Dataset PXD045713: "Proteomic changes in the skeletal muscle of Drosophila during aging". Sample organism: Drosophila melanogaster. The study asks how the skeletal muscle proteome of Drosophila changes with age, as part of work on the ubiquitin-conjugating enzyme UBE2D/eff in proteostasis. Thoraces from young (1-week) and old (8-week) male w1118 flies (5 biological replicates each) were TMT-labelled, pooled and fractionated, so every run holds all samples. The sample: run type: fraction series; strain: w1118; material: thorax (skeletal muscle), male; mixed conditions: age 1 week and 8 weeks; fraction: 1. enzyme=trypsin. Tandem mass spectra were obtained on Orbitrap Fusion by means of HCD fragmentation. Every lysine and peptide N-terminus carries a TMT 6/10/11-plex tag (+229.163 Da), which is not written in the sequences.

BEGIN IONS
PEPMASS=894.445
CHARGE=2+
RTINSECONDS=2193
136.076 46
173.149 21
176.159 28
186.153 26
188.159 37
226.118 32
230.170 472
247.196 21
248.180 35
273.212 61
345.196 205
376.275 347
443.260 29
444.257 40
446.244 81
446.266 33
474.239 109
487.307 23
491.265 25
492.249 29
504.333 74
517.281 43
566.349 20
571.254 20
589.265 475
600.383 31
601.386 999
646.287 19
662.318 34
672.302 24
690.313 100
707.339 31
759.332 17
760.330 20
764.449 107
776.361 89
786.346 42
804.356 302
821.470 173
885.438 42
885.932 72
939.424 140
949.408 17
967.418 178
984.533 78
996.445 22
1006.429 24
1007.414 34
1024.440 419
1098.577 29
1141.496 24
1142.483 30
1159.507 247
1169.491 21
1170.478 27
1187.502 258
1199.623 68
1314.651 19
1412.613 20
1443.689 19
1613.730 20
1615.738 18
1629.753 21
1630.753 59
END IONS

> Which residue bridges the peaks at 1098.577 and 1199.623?
The two peaks differ by 101.046; this matches threonine (T), residue mass 101.048.

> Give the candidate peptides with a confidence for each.
DEDTNYGYPQK (0.99)

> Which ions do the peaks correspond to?
| m/z | ion |
|---|---|
| 376.275 | y1 |
| 504.333 | y2 |
| 601.386 | y3 |
| 764.449 | y4 |
| 821.470 | y5 |
| 984.533 | y6 |
| 1098.577 | y7 |
| 1199.623 | y8 |
| 1314.651 | y9 |
| 1443.689 | y10 |
| 345.196 | b1 |
| 474.239 | b2 |
| 589.265 | b3 |
| 690.313 | b4 |
| 804.356 | b5 |
| 967.418 | b6 |
| 1024.440 | b7 |
| 1187.502 | b8 |
| 1412.613 | b10 |
| 487.307 | y2-NH3 |
| 571.254 | b3-H2O |
| 672.302 | b4-H2O |
| 786.346 | b5-H2O |
| 949.408 | b6-H2O |
| 1006.429 | b7-H2O |
| 1007.414 | b7-NH3 |
| 1169.491 | b8-H2O |
| 1170.478 | b8-NH3 |
| 446.244 | a2 |
| 662.318 | a4 |
| 776.361 | a5 |
| 939.424 | a6 |
| 996.445 | a7 |
| 1159.507 | a8 |
| 885.438 | prec-H2O++ |
| 885.932 | prec-NH3++ |
| 226.118 | internal-PQ |
| 136.076 | Y immonium |
| 230.170 | tag ion |

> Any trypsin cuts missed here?
Missed sites: 0.

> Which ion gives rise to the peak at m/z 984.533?
m/z 984.533 corresponds to y6, i.e. the last 6 residues (YGYPQK), charge 1+.

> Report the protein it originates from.
Small ribosomal subunit protein RACK1 (Rack1, O18640), residues 48 to 58.